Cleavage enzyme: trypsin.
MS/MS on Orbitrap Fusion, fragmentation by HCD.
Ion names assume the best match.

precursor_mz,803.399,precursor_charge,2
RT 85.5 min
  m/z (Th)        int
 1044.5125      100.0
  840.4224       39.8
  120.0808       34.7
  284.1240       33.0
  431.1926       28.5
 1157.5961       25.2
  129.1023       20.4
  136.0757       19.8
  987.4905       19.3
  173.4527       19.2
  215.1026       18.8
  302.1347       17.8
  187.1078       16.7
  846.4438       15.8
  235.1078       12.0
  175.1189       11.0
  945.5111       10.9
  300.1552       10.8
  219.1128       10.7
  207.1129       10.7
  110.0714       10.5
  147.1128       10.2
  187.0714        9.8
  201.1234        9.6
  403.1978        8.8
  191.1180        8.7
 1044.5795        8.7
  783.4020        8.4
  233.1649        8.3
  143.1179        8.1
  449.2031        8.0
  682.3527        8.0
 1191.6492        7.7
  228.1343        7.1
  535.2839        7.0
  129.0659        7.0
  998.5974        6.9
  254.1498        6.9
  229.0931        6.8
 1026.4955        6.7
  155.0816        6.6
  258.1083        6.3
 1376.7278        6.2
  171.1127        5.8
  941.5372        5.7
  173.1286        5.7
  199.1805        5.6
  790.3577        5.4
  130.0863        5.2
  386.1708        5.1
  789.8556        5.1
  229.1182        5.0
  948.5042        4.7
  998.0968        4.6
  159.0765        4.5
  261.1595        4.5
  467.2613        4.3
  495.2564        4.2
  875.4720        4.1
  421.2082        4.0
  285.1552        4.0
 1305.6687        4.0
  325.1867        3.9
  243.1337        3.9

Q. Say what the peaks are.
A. 175.12 y1 +R | 535.28 y5 | 682.35 y6 +F | 783.40 y7 +T | 840.42 y8 +G | 987.49 y9 +F | 1044.51 y10 +G | 1157.60 y11 +I | 215.10 b2 +DV | 302.13 b3 +S | 449.20 b4 +F | 1026.50 y10-H2O | 284.12 b3-H2O | 431.19 b4-H2O | 187.11 a2 | 421.21 a4 | 143.12 int(IG-CO) | 159.08 int(GT) | 171.11 int(IG) | 207.11 int(SF-CO) | 233.16 int(FI-CO) | 235.11 int(SF) | 261.16 int(FI) | 120.08 F immonium

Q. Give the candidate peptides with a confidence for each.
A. {"DVSFIGFGTFSTATR": "99%"}